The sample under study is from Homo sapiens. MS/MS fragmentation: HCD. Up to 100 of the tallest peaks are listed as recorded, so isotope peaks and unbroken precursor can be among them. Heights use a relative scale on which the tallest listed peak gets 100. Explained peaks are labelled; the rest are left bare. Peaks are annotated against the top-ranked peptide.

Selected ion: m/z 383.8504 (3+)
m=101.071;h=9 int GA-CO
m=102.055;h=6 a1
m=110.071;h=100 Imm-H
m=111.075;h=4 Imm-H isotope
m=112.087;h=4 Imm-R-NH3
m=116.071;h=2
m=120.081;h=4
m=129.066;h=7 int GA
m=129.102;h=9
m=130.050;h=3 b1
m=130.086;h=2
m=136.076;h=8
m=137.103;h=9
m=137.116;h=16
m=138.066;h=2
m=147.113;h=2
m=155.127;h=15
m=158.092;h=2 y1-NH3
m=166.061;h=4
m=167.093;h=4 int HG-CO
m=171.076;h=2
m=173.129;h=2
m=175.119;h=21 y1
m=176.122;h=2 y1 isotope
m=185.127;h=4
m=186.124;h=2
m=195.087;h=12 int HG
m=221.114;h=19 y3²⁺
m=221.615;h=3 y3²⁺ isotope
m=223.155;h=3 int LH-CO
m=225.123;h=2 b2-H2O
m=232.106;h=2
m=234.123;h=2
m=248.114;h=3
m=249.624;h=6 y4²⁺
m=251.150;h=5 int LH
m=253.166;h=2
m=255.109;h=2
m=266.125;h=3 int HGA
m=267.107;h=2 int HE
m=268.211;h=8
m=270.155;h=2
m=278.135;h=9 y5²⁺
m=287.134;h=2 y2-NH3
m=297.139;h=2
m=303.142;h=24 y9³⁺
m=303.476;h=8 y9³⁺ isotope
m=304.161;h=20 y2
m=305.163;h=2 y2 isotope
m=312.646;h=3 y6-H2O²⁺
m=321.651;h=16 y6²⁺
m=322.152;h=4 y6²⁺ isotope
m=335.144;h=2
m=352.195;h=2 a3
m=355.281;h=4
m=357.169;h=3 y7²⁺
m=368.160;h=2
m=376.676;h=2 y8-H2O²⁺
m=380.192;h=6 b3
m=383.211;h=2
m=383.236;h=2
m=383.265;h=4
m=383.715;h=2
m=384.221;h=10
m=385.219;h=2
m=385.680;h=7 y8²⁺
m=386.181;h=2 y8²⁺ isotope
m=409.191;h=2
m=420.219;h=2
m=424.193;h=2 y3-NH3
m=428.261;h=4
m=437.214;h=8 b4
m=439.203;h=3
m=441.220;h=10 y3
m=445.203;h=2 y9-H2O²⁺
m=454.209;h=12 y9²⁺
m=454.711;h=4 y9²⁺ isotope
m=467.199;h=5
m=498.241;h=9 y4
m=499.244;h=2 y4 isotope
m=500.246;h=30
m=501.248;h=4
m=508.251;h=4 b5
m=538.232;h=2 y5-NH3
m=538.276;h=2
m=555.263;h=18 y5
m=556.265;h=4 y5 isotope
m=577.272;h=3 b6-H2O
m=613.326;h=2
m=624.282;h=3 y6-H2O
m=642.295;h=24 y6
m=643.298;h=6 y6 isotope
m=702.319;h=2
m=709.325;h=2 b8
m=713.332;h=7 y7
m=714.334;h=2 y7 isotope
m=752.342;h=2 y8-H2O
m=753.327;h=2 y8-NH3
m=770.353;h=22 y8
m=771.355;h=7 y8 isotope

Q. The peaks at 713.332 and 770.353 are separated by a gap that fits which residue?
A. Taking the difference yields 57.021, in agreement with glycine (G), residue mass 57.021.

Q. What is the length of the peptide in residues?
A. Peptide length = 11 residues.

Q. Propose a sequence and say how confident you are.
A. {"(+42.01)-SLHGASGGHER": "99%"}